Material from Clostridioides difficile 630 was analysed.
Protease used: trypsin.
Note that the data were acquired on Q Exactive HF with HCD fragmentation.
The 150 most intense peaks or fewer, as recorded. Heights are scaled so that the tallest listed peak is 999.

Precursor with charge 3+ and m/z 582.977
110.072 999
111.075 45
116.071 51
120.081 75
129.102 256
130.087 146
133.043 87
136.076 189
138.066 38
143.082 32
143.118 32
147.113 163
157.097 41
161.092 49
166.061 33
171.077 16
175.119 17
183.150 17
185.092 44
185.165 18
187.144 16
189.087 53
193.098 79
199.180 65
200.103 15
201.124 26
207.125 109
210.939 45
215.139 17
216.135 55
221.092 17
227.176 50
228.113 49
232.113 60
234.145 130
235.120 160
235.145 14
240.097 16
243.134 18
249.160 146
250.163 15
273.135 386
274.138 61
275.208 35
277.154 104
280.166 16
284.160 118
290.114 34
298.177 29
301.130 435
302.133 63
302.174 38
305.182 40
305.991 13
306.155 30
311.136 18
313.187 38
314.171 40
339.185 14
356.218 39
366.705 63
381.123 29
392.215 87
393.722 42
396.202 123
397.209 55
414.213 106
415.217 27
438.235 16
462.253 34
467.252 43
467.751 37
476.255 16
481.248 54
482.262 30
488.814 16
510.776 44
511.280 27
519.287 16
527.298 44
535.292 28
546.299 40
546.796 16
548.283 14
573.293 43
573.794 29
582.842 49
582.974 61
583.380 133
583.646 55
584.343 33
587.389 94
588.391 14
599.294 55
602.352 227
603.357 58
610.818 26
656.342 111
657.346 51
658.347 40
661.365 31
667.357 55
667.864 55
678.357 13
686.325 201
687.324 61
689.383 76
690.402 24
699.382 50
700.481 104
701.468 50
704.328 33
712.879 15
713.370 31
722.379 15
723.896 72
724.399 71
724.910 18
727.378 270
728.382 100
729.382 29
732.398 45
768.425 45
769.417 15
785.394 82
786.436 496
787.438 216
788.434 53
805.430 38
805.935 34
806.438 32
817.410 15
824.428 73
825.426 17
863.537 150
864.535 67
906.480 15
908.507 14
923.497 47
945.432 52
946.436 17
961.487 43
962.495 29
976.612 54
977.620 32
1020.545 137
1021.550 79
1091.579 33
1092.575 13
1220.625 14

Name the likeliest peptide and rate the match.
HYILEAPHPSPLSASK, probability 0.99

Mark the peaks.
110.07  H immonium
786.44  y8
301.13  b2
273.14  a2
727.38  b6
129.10  y1-H2O
602.35  y6
787.44  y8 13C
136.08  Y immonium
147.11  y1
235.12  internal PH
130.09  y1-NH3
249.16  internal YI-CO
1020.55  y10
234.15  y2
396.20  b3-H2O
656.34  b5
207.13  internal PH-CO
414.21  b3
277.15  internal YI
728.38  b6 13C
392.22  y4
1021.55  y10 13C
689.38  y7
824.43  b7
723.90  y14^2+
724.40  y14^2+ 13C
199.18  internal IL-CO
302.13  b2 13C
582.97  prec^3+
274.14  a2 13C
603.36  y6 13C
667.86  y13^2+ 13C
216.14  y2-H2O
397.21  b3-H2O 13C
667.36  y13^2+
481.25  b8^2+
788.43  y8 13C2
657.35  b5 13C
699.38  a6
227.18  internal IL
923.50  y9
768.43  y8-H2O
111.08  H immonium 13C
185.09  internal PS
527.30  b4
510.78  y10^2+
573.29  b10^2+
961.49  b8
393.72  y8^2+
157.10  internal PS-CO
305.18  y3
658.35  b5 13C2
546.30  y11^2+
314.17  internal LEA
356.22  internal ILE
805.43  y15^2+
805.94  y15^2+ 13C
462.25  y9^2+
1091.58  y11
806.44  y15^2+ 13C2
306.16  internal APH
482.26  internal PSPLS
729.38  b6 13C2
962.50  b8 13C
298.18  internal SPL
573.79  b10^2+ 13C
511.28  y10^2+ 13C
415.22  b3 13C
610.82  y12^2+
201.12  internal LS
243.13  internal LE
215.14  internal LE-CO
825.43  b7 13C
280.17  internal SPL-H2O
546.80  y11^2+ 13C
250.16  internal YI-CO 13C
769.42  y8-NH3
1220.63  y12
1092.58  y11 13C
678.36  b12^2+